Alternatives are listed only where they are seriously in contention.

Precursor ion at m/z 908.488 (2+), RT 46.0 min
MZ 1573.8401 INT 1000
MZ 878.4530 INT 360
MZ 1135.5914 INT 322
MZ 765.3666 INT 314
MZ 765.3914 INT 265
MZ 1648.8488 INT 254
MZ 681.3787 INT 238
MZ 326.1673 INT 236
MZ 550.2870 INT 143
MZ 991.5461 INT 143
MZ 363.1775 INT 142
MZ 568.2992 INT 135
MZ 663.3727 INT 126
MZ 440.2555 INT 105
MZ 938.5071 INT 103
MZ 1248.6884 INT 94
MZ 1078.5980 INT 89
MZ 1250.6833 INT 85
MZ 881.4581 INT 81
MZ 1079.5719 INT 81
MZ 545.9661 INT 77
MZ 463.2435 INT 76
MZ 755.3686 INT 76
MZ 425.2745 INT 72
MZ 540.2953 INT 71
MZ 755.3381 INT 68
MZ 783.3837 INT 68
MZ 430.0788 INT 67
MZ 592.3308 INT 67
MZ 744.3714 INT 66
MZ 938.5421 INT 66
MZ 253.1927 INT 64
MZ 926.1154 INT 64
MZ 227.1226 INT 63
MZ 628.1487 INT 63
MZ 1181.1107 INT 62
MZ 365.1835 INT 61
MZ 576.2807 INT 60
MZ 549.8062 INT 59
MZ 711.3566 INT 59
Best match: ELPEVLGSLLGTLMMGR, 0.90
Molecular formula: C79H138N20O24S2 | Calculated monoisotopic mass: 1814.9634 Da | Explained intensity: 59% | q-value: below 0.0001 | Source protein: Acetyl-coenzyme A carboxylase carboxyl transferase subunit beta (accD, B8H660) | Residues: 286-302 | Neutral mass: 1814.961 Da | Order not fixed by the main ion series: E1-L2, P3-V5, G7-S8, G11-M14, M15-R17
Peaks accounted for: 326.1673 (internal PEV) | 363.1775 (y3) | 550.2870 (b5-H2O) | 568.2992 (b5) | 663.3727 (b6-H2O) | 681.3787 (b6) | 765.3666 (y7) | 878.4530 (y8) | 938.5071 (b9) | 991.5461 (y9) | 1135.5914 (y11) | 1248.6884 (y12) | 1573.8401 (y15)

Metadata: The sample was sourced from Caulobacter vibrioides NA1000. Experimental condition: strain: NA1000; material: whole cells. The sample was digested using trypsin. Data were collected on timsTOF Pro.